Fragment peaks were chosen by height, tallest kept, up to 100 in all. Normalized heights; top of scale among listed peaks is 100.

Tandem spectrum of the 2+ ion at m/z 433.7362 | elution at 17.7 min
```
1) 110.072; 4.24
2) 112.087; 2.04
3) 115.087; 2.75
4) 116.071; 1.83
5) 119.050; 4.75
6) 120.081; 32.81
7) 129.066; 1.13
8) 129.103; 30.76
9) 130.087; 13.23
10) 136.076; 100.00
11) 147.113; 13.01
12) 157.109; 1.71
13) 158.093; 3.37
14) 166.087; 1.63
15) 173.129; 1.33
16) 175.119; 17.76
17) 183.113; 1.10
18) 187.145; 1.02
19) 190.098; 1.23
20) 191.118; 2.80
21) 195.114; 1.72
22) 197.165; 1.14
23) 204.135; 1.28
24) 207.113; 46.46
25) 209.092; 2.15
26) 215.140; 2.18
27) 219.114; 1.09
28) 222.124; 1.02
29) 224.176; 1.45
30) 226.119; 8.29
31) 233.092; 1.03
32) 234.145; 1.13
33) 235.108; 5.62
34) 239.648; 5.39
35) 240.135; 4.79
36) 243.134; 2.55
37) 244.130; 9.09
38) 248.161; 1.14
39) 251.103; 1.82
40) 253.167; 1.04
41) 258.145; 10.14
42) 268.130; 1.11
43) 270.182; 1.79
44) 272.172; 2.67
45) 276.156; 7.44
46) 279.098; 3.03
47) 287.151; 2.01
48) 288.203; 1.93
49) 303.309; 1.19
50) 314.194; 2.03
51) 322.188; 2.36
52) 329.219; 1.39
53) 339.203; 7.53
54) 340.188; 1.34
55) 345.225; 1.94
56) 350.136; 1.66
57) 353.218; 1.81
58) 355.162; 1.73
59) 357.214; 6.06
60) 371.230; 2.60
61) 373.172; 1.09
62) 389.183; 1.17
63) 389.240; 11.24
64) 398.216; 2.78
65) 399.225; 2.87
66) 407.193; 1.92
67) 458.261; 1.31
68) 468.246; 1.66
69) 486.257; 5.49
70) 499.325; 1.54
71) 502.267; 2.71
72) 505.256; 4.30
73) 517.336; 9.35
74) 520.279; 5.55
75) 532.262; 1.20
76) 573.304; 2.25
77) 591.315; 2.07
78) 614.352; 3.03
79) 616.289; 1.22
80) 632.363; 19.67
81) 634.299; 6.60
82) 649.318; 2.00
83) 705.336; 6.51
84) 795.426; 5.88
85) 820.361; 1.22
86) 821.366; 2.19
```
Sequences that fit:
1. AYDIKEK, probability 0.80
2. AYDKIEK, probability 0.10
Two adjacent residues could be the other way round.
Neutral mass: 865.458 Da
Fragment ions, taking the likeliest candidate: y1 at 147.113 | y2 at 276.156 | y4 at 517.336 | y5 at 632.363 | y6 at 795.426 | y6++ at 398.216 | b2 at 235.108 | b3 at 350.136 | b5 at 591.315 | y1-H2O at 129.103 | y1-NH3 at 130.087 | y2-H2O at 258.145 | y4-H2O at 499.325 | y5-H2O at 614.352 | b5-H2O at 573.304 | a2 at 207.113 | internal YD-CO at 251.103 | internal YD at 279.098 | internal IKE-H2O at 353.218 | internal DIK at 357.214 | internal IKE at 371.230 | internal DIKE at 486.257 | internal YDIK at 520.279 | imm Y at 136.076
Likely also present: YAEC[Carbamidomethyl]GLR (2+, m/z 434.71): y1 at 175.119 | y2 at 288.203 | y3 at 345.225 | y4 at 505.256 | y5 at 634.299 | y6 at 705.336

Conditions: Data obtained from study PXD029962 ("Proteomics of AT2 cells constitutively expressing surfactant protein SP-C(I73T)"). The sample was sourced from Mus musculus. Experimental condition: strain: C57BL/6J; material: isolated lung alveolar type 2 cells; genotype: Sftpc I73T knock-in (I73T/CreERT). Digestion enzyme: trypsin. How were the spectra acquired? On Q Exactive HF, using HCD.